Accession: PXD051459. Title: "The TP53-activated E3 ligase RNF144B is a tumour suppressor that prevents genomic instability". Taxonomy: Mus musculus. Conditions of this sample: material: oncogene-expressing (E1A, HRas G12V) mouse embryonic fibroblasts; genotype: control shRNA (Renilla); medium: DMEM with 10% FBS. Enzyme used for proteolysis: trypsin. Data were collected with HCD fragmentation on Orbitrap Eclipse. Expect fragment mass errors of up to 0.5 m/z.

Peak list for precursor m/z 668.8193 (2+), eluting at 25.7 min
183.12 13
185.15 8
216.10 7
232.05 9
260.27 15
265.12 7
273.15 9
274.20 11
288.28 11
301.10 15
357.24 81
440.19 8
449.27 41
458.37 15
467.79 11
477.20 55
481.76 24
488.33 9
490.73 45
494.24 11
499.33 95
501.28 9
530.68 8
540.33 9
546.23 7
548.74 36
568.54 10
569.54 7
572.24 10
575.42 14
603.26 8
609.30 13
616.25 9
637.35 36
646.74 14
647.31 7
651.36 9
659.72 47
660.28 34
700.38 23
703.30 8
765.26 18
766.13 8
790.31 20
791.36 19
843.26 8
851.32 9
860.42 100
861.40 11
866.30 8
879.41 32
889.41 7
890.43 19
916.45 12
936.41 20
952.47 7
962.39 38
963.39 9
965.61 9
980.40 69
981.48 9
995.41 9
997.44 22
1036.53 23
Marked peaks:
m/z 260.27: y2
m/z 357.24: y3
m/z 458.37: y4
m/z 572.24: y5
m/z 700.38: y6
m/z 860.42: y7
m/z 997.44: y8
m/z 499.33: y8++
m/z 548.74: y9++
m/z 477.20: b4
m/z 637.35: b5
m/z 765.26: b6
m/z 879.41: b7
m/z 980.40: b8
m/z 490.73: b8++
m/z 843.26: y7-NH3
m/z 962.39: b8-H2O
m/z 851.32: a7
m/z 952.47: a8
m/z 440.19: b7++ or y4-H2O
m/z 659.72: precursor-H2O++
m/z 766.13: b6 isotope
m/z 861.40: y7 isotope
m/z 981.48: b8 isotope
Top candidate: [Gln->pyro-Glu]-QEVHC[Carbamidomethyl]QNTPLK - 99%
Modified residues: cyclisation to pyroglutamate on the N-terminus and carbamidomethylation on C5
Chemical formula: C56H89N17O19S
Theoretical neutral mass: 1335.6241 Da
Mass error: -0.1 ppm
Intensity explained: 61%
Protein match: Anillin (Anln, Q8K298)
Residues: 460-470
Precursor neutral mass: 1335.624 Da